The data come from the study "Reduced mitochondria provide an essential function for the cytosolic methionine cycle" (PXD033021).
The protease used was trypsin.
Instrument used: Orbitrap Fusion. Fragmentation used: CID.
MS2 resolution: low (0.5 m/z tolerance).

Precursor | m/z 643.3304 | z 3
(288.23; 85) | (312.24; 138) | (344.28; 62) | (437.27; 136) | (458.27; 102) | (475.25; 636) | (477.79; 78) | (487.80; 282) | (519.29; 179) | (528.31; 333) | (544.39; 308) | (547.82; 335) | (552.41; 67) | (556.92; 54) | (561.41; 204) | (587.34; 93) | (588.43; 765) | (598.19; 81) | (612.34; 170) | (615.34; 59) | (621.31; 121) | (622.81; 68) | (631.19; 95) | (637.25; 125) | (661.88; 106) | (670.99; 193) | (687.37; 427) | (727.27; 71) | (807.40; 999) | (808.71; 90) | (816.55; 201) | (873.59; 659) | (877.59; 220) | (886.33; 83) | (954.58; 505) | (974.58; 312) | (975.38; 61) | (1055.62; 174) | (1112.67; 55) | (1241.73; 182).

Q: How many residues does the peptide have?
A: The peptide is 14 residues long.

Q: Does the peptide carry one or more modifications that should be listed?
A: Yes. To be listed: a TMT 6/10/11-plex tag on the N-terminus.

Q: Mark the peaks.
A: 312.24 = y2+ +HR | 475.25 = y3+ +Y | 588.43 = y4+ +L | 687.37 = y5+ +V | 344.28 = y5++ | 816.55 = y6+ +E | 873.59 = y7+ +G | 437.27 = y7++ | 974.58 = y8+ +T | 487.80 = y8++ | 561.41 = y9++ +F | 587.34 = b3+ +(+229.16)-VEE | 807.40 = b5+ +GY | 954.58 = b6+ +F | 477.79 = b6++ | 1055.62 = b7+ +T | 528.31 = b7++ | 1112.67 = b8+ +G | 556.92 = b8++ | 1241.73 = b9+ +E | 621.31 = b9++ | 670.99 = b10++ +V | 877.59 = b13++ +LYH | 552.41 = y9-H2O++ | 519.29 = b7-H2O++ | 547.82 = b8-H2O++ | 612.34 = b9-H2O++ | 661.88 = b10-H2O++ | 458.27 = b2+ or y3-NH3+ | 975.38 = y8+ iso1

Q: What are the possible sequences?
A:
  (+229.16)-VEEGYFTGEVLYHR, 99%